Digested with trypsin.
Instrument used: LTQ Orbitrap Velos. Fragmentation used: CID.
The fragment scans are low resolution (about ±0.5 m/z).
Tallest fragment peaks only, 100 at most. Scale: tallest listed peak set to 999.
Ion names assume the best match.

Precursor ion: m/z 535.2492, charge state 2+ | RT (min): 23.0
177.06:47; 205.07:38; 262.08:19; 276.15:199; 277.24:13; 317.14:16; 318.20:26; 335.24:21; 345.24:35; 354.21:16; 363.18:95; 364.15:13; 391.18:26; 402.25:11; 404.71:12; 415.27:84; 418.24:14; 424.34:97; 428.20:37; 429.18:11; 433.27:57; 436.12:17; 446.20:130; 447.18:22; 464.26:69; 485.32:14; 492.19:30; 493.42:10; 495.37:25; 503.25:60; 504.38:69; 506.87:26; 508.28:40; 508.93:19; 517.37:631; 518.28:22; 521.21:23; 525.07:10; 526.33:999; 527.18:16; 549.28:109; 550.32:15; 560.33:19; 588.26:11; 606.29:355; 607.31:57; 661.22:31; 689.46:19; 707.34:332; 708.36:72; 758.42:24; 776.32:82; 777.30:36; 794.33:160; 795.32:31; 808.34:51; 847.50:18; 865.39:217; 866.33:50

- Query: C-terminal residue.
  Arginine, R.

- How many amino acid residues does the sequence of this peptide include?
  It contains 11 residues.

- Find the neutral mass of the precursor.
  Result 1068.484 Da; calc: (m/z − 1.00728) × 2.

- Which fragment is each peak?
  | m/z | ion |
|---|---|
| 276.15 | y2 |
| 391.18 | y3 |
| 492.19 | y4 |
| 549.28 | y5 |
| 606.29 | y6 |
| 707.34 | y7 |
| 808.34 | y8 |
| 865.39 | y9 |
| 433.27 | y9 2+ |
| 506.87 | y10 2+ |
| 205.07 | b2 |
| 363.18 | b4 |
| 464.26 | b5 |
| 521.21 | b6 |
| 794.33 | b9 |
| 424.34 | y9-H2O 2+ |
| 446.20 | b5-H2O |
| 503.25 | b6-H2O |
| 661.22 | b8-H2O |
| 776.32 | b9-H2O |
| 177.06 | a2 |
| 335.24 | a4 |
| 526.33 | precursor-H2O 2+ |
| 364.15 | b4 M+1 |
| 447.18 | b5-H2O M+1 |
| 550.32 | y5 M+1 |
| 607.31 | y6 M+1 |
| 708.36 | y7 M+1 |
| 777.30 | b9-H2O M+1 |
| 795.32 | b9 M+1 |
| 866.33 | y9 M+1 |

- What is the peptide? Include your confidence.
  GFGTTGGTDTR
How sure: 99%

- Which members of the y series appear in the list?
  y2, y3, y4, y5, y6, y7, y8, y9 and y10.

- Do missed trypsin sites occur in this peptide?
  No site was missed.

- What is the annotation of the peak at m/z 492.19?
  The peak at m/z 492.19 belongs to y4, i.e. the last 4 residues (TDTR), charge 1+.

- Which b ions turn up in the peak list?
  b2, b4, b5, b6 and b9.